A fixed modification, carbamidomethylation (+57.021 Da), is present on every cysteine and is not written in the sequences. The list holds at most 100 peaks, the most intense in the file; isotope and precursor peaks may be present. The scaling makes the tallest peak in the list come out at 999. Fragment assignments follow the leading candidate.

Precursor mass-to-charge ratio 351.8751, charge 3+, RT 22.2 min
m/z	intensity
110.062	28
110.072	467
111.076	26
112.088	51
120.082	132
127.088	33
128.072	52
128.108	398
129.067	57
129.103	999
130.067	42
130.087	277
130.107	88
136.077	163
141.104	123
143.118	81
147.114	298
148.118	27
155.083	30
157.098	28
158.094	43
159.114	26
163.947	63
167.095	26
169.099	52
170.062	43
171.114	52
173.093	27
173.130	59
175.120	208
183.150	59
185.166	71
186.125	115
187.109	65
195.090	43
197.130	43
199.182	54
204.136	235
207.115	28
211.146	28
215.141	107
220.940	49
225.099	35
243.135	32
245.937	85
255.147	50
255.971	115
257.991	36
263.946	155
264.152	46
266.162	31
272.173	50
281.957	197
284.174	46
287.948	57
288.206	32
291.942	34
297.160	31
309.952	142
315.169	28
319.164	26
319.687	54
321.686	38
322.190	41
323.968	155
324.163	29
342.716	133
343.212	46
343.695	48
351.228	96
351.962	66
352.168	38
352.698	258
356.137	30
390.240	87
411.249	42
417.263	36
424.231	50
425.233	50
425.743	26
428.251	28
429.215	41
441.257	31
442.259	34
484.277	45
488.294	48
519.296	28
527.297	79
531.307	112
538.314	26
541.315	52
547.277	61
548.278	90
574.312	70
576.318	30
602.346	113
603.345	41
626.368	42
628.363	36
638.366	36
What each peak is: 147.114 -> y1+ +K, 204.136 -> y2+ +G, 390.240 -> y4+ +SV, 527.297 -> y5+ +H, 264.152 -> y5++, 626.368 -> y6+ +V, 186.125 -> b2+ +GK, 315.169 -> b3+ +E, 428.251 -> b4+ +L, 425.743 -> b8++, 129.103 -> y1-H2O+, 130.087 -> y1-NH3+, 187.109 -> y2-NH3+, 255.147 -> y5-H2O++, 169.099 -> b2-NH3+, 297.160 -> b3-H2O+, 110.072 -> H immonium, 111.076 -> H immonium iso1, 130.107 -> y1-H2O+ iso1, 148.118 -> y1+ iso1
First choice: GKELVHSVGK
Confidence in the match: 99%
Molecular formula: C46H80N14O14; Matched intensity: 36%; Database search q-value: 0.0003; Protein match: Reactive oxygen species modulator 1 (A0A8R2AJD3); Species: Bombyx mori; Precursor neutral mass: 1052.603 Da

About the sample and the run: The biological material was derived from Bombyx mori. Recorded for this sample: material: whole animal; time: egg, freshly laid (white); stage: egg. The protease used was trypsin. Spectra from Orbitrap Exploris 480, fragmentation method HCD.